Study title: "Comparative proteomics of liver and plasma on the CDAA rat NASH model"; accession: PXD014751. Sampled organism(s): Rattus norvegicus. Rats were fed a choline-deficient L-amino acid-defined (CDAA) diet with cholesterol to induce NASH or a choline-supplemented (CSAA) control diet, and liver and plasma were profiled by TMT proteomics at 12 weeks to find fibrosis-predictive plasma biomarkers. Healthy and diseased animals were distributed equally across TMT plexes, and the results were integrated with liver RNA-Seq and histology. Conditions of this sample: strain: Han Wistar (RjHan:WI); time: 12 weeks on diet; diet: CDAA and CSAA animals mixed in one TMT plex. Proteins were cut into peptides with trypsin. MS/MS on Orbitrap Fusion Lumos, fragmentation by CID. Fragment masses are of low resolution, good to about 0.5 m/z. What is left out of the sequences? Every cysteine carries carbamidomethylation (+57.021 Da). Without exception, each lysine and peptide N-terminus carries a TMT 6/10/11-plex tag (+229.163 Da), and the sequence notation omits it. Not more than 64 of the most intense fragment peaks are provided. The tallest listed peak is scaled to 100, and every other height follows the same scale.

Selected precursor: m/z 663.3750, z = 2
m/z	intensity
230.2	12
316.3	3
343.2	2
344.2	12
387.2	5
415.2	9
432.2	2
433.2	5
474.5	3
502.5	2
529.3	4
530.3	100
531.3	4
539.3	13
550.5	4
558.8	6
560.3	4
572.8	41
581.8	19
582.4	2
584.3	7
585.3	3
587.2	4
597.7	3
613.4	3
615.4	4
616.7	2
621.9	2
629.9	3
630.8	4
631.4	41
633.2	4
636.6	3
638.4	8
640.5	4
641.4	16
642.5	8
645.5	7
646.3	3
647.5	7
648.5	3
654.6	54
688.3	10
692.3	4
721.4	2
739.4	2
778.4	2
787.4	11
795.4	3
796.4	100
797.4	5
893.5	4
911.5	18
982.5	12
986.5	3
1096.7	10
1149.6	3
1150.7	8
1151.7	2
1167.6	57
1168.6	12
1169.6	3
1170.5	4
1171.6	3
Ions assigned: 539.3 y2 +KY, 638.4 y3 +V, 739.4 y4 +T, 796.4 y5 +G, 911.5 y6 +D, 982.5 y7 +A, 344.2 b1 +N, 415.2 b2 +A, 530.3 b3 +D, 587.2 b4 +G, 688.3 b5 +T, 787.4 b6 +V, 572.8 b7++ +K, 721.4 y4-H2O, 778.4 y5-H2O, 893.5 y6-H2O, 316.3 a1, 387.2 a2, 654.6 precursor-H2O++, 531.3 b3 isotope, 797.4 y5 isotope
Proposed sequence: NADGTVKY (very high, 99%)
Modifications: only the fixed ones
Formula: C53[13C]8H98N12[15N]2O18
Error: -2.9 ppm
Explained intensity: 58%
Bond coverage: 7 of 7
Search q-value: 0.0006
Protein match: Aldo-keto reductase family 1 member A1 (Akr1a1, P51635)
Location: 128-135
Species: Rattus norvegicus
Observed mass: 1324.735 Da
Termini: one end was not made by the enzyme